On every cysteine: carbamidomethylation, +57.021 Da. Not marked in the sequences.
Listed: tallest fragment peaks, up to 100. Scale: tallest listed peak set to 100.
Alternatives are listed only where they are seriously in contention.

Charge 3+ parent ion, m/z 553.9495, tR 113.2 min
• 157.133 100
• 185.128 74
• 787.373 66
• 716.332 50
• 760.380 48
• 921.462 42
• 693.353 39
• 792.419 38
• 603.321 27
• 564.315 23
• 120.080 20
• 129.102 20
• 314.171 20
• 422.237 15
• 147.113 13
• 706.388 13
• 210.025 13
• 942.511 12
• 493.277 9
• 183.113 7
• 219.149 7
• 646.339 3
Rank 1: LRMAEDALNEQLEK, fairly high, 90%
PTMs: none
Formula: C69H118N20O25S
Matched intensity: 30%
Bonds covered: 5 of 13
Observed mass: 1658.827 Da
Fragment ions: 129.10 (y1-H2O+), 147.11 (y1+), 646.34 (y5+), 716.33 (b6+), 760.38 (y6+), 787.37 (b7+)

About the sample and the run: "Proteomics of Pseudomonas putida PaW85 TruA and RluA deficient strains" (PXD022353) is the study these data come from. Species sampled: Pseudomonas putida KT2440. Experimental condition: strain: PaW85 (KT2440 isogenic); material: whole cells; genotype: wild type; medium: M9 glucose + casamino acids; time: mid-log phase. Peptides were produced with trypsin as the protease. Spectra from LTQ Orbitrap XL.